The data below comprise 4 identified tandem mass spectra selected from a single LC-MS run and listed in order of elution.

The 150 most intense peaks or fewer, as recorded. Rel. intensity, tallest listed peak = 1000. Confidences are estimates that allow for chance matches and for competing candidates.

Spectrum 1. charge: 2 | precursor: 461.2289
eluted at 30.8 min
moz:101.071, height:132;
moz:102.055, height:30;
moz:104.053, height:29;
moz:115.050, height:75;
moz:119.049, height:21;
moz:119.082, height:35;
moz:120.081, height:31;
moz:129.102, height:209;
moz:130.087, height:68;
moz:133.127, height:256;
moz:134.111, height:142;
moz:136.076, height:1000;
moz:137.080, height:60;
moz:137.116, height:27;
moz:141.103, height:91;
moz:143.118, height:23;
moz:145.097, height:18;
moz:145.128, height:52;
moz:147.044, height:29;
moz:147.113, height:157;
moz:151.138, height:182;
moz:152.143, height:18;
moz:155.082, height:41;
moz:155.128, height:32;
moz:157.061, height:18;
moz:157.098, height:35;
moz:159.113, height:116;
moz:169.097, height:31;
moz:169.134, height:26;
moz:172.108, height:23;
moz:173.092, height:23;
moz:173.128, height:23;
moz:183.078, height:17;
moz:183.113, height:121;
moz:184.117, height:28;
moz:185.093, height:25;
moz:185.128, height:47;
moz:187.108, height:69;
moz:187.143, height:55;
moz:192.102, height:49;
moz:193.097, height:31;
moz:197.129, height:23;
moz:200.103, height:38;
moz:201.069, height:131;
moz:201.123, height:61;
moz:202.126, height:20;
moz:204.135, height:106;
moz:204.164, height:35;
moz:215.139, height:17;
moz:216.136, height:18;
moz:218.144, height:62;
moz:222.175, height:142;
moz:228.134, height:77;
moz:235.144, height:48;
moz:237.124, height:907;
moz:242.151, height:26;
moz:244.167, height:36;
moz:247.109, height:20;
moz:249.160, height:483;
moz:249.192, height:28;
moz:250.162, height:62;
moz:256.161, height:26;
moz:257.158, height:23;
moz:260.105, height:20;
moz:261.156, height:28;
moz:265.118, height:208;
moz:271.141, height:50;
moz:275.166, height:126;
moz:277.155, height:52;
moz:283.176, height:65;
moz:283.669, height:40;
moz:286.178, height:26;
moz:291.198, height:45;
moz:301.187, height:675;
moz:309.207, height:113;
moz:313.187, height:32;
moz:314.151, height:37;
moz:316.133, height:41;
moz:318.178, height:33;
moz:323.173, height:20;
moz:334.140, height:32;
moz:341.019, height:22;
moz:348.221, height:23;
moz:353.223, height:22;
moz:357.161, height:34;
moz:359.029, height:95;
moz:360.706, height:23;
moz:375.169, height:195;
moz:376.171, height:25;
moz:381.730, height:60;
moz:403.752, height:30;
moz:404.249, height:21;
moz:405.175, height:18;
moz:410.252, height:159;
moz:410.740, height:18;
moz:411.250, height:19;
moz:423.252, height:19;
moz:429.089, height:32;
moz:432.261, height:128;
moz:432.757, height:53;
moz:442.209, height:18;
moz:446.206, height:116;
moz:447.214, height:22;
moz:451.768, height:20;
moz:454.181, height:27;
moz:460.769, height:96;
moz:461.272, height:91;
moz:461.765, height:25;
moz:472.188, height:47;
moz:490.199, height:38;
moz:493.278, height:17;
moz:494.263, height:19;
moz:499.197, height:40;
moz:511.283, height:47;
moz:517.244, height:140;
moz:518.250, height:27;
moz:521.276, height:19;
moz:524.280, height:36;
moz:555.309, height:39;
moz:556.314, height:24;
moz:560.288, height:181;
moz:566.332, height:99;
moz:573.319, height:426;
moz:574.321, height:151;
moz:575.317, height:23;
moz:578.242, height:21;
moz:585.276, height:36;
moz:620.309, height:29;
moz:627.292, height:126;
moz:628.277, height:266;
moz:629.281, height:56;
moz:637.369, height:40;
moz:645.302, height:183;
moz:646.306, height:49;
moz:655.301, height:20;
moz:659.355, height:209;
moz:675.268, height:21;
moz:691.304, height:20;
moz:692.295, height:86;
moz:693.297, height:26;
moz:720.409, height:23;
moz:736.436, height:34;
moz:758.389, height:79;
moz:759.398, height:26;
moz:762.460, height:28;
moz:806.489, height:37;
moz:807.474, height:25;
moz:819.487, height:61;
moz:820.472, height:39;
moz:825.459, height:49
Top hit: YIQAAC[+125.0477]K (very likely)
Fragment matches: 101.071: immonium Q; 129.102: y(1)-H2O+; 130.087: y(1)-NH3+; 136.076: immonium Y; 137.080: immonium Y iso1; 147.113: y(1)+; 249.160: a(2)+; 250.162: a(2)+ iso1; 271.141: internal QAA; 277.155: b(2)+; 313.187: internal IQA; 357.161: y(2)-H2O+; 375.169: y(2)+; 376.171: y(2)+ iso1; 446.206: y(3)+; 499.197: internal QAAC[+125.0477]; 517.244: y(4)+; 518.250: y(4)+ iso1; 628.277: y(5)-NH3+; 629.281: y(5)-NH3+ iso1; 645.302: y(5)+; 646.306: y(5)+ iso1; 758.389: y(6)+; 759.398: y(6)+ iso1
Another precursor seems to contribute: SVVAPPGAPK (2+), giving 187.108: b(2)+; 244.167: y(2)+; 286.178: b(3)+; 566.332: y(6)+; 637.369: y(7)+; 736.436: y(8)+

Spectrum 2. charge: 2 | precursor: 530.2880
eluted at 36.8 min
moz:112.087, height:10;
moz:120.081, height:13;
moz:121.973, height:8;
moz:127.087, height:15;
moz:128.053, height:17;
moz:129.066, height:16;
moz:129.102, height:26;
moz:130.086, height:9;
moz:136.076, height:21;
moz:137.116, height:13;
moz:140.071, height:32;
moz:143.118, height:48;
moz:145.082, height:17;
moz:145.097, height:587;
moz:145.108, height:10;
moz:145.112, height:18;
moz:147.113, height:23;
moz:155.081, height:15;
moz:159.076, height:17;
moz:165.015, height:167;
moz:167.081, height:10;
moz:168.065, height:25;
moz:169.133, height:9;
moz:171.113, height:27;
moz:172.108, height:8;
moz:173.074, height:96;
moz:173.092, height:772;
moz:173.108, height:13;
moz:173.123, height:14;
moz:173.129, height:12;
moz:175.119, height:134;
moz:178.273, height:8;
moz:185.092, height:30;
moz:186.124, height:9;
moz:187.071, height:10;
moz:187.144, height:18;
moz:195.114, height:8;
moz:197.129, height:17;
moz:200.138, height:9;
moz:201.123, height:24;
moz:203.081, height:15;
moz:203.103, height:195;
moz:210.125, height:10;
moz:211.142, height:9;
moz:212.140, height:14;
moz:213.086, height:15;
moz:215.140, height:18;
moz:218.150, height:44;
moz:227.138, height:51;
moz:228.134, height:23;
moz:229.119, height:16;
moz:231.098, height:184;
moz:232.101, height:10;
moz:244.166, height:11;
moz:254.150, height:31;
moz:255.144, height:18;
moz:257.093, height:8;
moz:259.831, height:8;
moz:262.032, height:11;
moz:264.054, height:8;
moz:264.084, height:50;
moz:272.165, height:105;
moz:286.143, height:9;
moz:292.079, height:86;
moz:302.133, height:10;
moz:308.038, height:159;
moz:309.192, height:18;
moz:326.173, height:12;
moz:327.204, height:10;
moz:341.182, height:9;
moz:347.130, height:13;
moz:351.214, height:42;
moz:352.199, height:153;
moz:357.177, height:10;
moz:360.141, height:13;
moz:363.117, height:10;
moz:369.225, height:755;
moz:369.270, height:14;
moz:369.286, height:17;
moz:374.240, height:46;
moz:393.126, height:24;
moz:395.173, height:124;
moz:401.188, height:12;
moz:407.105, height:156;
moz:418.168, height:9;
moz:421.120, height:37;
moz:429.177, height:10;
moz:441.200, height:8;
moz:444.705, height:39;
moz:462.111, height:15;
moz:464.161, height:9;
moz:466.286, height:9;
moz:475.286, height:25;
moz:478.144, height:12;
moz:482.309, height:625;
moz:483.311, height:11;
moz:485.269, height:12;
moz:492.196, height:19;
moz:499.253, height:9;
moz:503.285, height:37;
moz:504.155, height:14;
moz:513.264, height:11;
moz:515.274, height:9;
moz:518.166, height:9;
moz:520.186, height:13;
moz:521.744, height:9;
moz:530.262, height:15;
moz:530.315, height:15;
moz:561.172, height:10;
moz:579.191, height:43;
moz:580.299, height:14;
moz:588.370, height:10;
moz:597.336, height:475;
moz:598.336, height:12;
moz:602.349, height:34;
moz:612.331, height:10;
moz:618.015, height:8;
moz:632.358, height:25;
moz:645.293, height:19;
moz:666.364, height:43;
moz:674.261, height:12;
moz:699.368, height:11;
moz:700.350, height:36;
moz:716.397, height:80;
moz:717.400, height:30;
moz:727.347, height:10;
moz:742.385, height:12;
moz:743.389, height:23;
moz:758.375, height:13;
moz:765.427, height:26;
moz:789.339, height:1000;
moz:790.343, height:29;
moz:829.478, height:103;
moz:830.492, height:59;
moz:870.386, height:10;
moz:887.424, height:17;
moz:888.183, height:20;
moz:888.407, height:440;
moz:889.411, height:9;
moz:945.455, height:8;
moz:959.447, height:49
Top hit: TEINVEGVAK (very likely)
Fragment matches: 129.102: y(1)-H2O+; 130.086: y(1)-NH3+; 147.113: y(1)+; 200.138: y(2)-H2O+; 201.123: y(2)-NH3+; 203.103: a(2)+; 213.086: b(2)-H2O+; 218.150: y(2)+; 231.098: b(2)+; 232.101: b(2)+ iso1; 326.173: b(3)-H2O+; 374.240: y(4)+; 441.200: b(4)-NH3+; 485.269: y(5)-H2O+; 503.285: y(5)+; 602.349: y(6)+; 699.368: y(7)-NH3+; 716.397: y(7)+; 717.400: y(7)+ iso1; 829.478: y(8)+

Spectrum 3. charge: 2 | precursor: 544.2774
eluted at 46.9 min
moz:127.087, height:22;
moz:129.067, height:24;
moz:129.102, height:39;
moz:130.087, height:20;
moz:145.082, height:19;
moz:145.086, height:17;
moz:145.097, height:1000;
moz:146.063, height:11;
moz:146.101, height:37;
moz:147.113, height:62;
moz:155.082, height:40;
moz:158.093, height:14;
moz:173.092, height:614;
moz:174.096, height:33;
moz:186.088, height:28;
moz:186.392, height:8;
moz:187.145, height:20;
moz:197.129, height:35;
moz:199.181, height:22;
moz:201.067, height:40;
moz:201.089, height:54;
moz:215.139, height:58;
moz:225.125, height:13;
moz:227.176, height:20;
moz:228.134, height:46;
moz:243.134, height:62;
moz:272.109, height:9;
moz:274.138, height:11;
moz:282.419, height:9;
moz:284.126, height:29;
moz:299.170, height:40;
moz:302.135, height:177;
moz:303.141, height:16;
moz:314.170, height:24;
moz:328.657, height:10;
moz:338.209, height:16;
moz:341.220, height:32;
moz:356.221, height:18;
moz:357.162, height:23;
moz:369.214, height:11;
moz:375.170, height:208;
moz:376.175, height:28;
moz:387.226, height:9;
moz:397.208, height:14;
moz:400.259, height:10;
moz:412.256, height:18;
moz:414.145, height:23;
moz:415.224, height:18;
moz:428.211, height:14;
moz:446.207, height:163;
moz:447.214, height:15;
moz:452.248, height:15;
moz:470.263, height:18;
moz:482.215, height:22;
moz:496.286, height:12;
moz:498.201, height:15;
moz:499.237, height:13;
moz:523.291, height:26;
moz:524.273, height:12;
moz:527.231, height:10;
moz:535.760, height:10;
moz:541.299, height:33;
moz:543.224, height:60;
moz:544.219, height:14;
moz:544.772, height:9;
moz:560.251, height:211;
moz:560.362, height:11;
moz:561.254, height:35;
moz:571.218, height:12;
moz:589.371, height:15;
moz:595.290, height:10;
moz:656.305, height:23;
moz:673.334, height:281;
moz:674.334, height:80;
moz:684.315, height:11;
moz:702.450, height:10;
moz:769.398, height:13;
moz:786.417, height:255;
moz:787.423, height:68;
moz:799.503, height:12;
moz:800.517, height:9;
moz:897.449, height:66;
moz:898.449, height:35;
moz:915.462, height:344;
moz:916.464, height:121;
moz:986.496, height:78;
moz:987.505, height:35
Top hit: TAELLNAC[+125.0477]K (very likely)
Fragment matches: 129.102: y(1)-H2O+; 130.087: y(1)-NH3+; 145.097: a(2)+; 146.101: a(2)+ iso1; 147.113: y(1)+; 155.082: b(2)-H2O+; 158.093: internal NA-CO; 173.092: b(2)+; 174.096: b(2)+ iso1; 186.088: internal NA; 199.181: internal LL-CO; 215.139: internal EL-CO; 225.125: internal EL-H2O; 227.176: internal LL; 228.134: internal LN; 243.134: internal EL; 274.138: a(3)+; 284.126: b(3)-H2O+; 299.170: internal LNA; 302.135: b(3)+; 303.141: b(3)+ iso1; 314.170: internal AEL; 328.657: y(5)-NH3++; 338.209: internal ELL-H2O; 341.220: internal LLN; 356.221: internal ELL; 357.162: y(2)-H2O+; 375.170: y(2)+; 376.175: y(2)+ iso1; 387.226: a(4)+; 397.208: b(4)-H2O+; 412.256: internal LLNA; 414.145: internal NAC[+125.0477]; 415.224: b(4)+; 446.207: y(3)+; 447.214: y(3)+ iso1; 470.263: internal ELLN; 527.231: internal LNAC[+125.0477]; 535.760: prec-NH3++; 560.251: y(4)+; 561.254: y(4)+ iso1; 656.305: y(5)-NH3+; 673.334: y(5)+; 674.334: y(5)+ iso1; 769.398: y(6)-NH3+; 786.417: y(6)+; 787.423: y(6)+ iso1; 897.449: y(7)-H2O+; 898.449: y(7)-H2O+ iso1; 915.462: y(7)+; 916.464: y(7)+ iso1; 986.496: y(8)+; 987.505: y(8)+ iso1

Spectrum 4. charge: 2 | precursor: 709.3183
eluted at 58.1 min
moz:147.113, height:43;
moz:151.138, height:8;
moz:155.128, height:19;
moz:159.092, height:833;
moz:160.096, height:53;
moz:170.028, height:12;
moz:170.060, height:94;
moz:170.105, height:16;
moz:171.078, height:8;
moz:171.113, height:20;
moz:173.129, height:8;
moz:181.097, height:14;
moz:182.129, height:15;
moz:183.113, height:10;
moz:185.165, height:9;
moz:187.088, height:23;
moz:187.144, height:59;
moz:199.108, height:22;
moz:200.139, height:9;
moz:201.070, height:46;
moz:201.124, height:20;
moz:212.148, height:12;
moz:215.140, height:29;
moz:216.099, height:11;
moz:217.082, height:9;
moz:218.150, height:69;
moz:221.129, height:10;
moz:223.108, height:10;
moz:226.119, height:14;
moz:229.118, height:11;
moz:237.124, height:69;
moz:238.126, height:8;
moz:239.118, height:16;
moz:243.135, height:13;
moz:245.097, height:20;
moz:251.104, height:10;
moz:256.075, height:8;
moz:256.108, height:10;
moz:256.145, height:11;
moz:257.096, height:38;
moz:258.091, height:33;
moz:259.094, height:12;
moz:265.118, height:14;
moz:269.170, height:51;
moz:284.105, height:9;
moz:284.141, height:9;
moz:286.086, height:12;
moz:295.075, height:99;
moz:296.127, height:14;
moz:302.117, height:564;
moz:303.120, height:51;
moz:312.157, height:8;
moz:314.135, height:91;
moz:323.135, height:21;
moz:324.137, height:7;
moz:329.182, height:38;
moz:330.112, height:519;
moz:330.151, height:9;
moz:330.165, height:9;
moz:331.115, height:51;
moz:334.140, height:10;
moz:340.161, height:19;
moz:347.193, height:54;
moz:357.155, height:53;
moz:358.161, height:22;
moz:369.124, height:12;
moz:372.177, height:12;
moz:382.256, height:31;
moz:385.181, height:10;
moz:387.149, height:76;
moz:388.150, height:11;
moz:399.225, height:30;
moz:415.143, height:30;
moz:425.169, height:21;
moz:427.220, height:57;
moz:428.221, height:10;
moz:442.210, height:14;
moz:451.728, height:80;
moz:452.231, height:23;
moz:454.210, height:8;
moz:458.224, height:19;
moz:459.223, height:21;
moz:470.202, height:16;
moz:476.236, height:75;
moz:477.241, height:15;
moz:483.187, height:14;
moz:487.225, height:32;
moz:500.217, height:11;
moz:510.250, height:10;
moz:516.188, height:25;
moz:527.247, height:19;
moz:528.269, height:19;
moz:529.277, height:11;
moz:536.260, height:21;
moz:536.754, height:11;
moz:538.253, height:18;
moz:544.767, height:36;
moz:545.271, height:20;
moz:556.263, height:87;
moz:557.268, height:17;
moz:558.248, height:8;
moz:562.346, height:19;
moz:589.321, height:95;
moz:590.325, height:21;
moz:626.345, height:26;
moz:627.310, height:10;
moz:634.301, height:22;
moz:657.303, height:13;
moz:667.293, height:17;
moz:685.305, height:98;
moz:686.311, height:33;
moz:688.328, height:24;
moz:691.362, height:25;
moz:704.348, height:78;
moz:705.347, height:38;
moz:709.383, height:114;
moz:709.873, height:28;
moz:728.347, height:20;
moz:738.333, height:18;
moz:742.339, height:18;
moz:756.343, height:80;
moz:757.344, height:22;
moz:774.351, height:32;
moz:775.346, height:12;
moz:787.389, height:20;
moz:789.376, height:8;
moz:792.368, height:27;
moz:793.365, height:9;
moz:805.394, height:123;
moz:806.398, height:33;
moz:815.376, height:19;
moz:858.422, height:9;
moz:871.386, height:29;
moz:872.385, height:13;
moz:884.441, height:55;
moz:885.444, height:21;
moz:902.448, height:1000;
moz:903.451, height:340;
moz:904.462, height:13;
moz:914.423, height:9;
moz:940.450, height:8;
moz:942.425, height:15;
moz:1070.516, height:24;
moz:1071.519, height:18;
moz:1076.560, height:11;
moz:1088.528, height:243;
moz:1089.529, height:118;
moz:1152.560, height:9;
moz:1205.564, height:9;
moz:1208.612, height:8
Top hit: TC[+125.0477]WPTDLEEAK (very likely)
Fragment matches: 147.113: y(1)+; 159.092: immonium W; 160.096: immonium W iso1; 171.113: internal PT-CO; 181.097: internal PT-H2O; 199.108: internal PT; 200.139: y(2)-H2O+; 201.124: y(2)-NH3+; 215.140: internal LE-CO; 217.082: internal TD; 218.150: y(2)+; 229.118: internal DL; 243.135: internal LE; 256.145: internal WP-CO; 259.094: internal EE; 284.141: internal WP; 296.127: internal PTD-H2O; 302.117: a(2)+; 303.120: a(2)+ iso1; 314.135: internal PTD; 329.182: y(3)-H2O+; 330.112: b(2)+; 330.165: y(3)-NH3+; 331.115: b(2)+ iso1; 347.193: y(3)+; 358.161: internal DLE; 372.177: internal LEE; 387.149: internal C[+125.0477]W-CO; 388.150: internal C[+125.0477]W-CO iso1; 415.143: internal C[+125.0477]W; 427.220: internal PTDL; 428.221: internal PTDL iso1; 451.728: y(8)++; 452.231: y(8)++ iso1; 458.224: y(4)-H2O+; 476.236: y(4)+; 477.241: y(4)+ iso1; 500.217: internal WPTD; 516.188: b(3)+; 536.260: y(9)-NH3++; 544.767: y(9)++; 545.271: y(9)++ iso1; 556.263: internal PTDLE; 557.268: internal PTDLE iso1; 589.321: y(5)+; 590.325: y(5)+ iso1; 685.305: internal PTDLEE; 686.311: internal PTDLEE iso1; 704.348: y(6)+; 705.347: y(6)+ iso1; 787.389: y(7)-H2O+; 805.394: y(7)+; 806.398: y(7)+ iso1; 884.441: y(8)-H2O+; 885.444: y(8)-H2O+ iso1; 902.448: y(8)+; 903.451: y(8)+ iso1; 904.462: y(8)+ iso2; 1070.516: y(9)-H2O+; 1071.519: y(9)-H2O+ iso1; 1088.528: y(9)+; 1089.529: y(9)+ iso1

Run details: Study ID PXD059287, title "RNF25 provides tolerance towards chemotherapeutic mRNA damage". In terms of species, the sample is from Homo sapiens. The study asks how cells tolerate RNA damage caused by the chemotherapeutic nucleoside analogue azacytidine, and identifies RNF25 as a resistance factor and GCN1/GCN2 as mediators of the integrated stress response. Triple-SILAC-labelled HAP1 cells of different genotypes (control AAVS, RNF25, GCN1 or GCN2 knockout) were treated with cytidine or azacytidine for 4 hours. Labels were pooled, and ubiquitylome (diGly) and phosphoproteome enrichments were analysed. Sample details: strain: HAP1; material: cells; dose: 5 µM; time: 4 hours; extract: diGly (ubiquitin remnant) peptide enrichment. Digestion was done with trypsin. Fragmentation by HCD; spectra measured on Q Exactive Plus.